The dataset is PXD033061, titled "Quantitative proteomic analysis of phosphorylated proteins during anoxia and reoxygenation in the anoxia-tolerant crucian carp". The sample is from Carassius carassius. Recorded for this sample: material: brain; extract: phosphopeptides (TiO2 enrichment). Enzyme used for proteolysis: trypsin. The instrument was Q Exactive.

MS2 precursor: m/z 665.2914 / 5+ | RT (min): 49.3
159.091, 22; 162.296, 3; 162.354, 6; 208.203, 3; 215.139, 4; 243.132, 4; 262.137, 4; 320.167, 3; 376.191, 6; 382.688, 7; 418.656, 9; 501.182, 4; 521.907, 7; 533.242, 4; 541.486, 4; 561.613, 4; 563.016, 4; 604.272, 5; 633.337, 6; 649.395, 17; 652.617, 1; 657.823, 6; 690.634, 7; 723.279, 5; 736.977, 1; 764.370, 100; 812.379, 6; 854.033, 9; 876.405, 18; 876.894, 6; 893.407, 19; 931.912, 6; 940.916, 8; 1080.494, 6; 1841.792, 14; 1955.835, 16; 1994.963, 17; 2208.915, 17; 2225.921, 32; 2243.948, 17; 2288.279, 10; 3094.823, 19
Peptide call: RGRPGDRYESMSGGGYDNNSSWEPYQSGGR
ID confidence: 90%
Other possibilities: -
Modified residues: none
Error: -1.1 ppm
Bonds covered: 9 of 29
Observed mass: 3321.421 Da
Marked peaks:
| m/z | ion |
|---|---|
| 376.191 | y4+ |
| 764.370 | y7+ |
| 382.688 | y7++ |
| 893.407 | y8+ |
| 320.167 | b6++ |
| 521.907 | b15+++ |
| 1841.792 | b17+ |
| 1955.835 | b18+ |
| 652.617 | b18+++ |
| 690.634 | b19+++ |
| 2243.948 | b21+ |
| 2225.921 | b21-H2O+ |
| 159.091 | W immonium |